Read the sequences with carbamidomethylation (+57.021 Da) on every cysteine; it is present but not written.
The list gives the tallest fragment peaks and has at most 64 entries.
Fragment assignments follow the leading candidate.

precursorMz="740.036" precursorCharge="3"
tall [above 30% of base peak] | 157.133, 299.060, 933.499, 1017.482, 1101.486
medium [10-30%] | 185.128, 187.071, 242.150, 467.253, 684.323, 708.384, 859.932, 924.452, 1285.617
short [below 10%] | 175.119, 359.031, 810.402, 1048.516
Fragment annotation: y(1) at 175.119, y(5) at 708.384, y(7) at 933.499, y(7)²⁺ at 467.253, y(8) at 1048.516, y(13)²⁺ at 810.402, y(14)²⁺ at 859.932, y(15)²⁺ at 924.452, y(17)²⁺ at 1017.482, b(2) at 185.128, b(3) at 242.150, b(12) at 1285.617, a(2) at 157.133, internal GE at 187.071
Suggested sequence: ALGEEVTRDQADPQCLFLR
How sure: confident
Modifications: only the fixed ones
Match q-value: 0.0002
From protein: Spectrin beta chain, non-erythrocytic 2 (SPTBN2, O15020)
Position in protein: 1126-1144
Precursor neutral mass: 2217.086 Da
Residues whose order the peaks leave open: A1-L2, T7-A11, P13-Q14, C15-L18

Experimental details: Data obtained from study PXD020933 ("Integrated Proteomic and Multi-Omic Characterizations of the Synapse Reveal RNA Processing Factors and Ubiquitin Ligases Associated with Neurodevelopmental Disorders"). The study's record names Homo sapiens and Mus musculus. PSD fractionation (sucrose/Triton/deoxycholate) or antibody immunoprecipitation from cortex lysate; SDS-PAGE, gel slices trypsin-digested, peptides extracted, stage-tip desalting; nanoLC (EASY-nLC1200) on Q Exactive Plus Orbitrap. Sample conditions: material: fetal cortex; time: third trimester; extract: postsynaptic density fraction. Protease: trypsin. For these spectra the fragmentation method was HCD.